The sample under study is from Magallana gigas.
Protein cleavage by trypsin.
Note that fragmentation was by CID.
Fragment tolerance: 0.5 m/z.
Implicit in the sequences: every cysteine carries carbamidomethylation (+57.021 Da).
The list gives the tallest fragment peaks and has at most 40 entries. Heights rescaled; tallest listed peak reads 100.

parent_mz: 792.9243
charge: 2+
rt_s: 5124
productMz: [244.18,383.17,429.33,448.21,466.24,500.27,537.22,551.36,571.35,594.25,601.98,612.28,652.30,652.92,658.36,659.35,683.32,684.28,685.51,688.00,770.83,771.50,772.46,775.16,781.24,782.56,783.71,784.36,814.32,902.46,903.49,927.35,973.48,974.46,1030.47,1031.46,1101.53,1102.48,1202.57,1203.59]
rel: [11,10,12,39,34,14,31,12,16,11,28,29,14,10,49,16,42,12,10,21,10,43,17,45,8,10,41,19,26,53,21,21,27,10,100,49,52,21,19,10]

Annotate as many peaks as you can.
244.18: y2 +PK
429.33: y4 +GK
500.27: y5 +A
571.35: y6 +A
658.36: y7 +S
771.50: y8 +L
902.46: y9 +M
973.48: y10 +A
1030.47: y11 +G
1101.53: y12 +A
551.36: y12 2+
1202.57: y13 +T
601.98: y13 2+
652.30: y14 2+ +T
688.00: y15 2+ +A
383.17: b4
612.28: b7 +TAG
683.32: b8 +A
814.32: b9 +M
927.35: b10 +L
466.24: b5-H2O
537.22: b6-H2O
594.25: b7-H2O
783.71: parent-H2O 2+
659.35: y7 iso1
684.28: b8 iso1
772.46: y8 iso1
903.49: y9 iso1
974.46: y10 iso1
1031.46: y11 iso1
1102.48: y12 iso1
1203.59: y13 iso1

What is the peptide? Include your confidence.
* (-17.03)-QVATTAGAMLSAAGKPK | 0.99

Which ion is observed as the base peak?
The identity of the m/z 1030.47 peak is y11: the last 11 residues (GAMLSAAGKPK), charge 1+.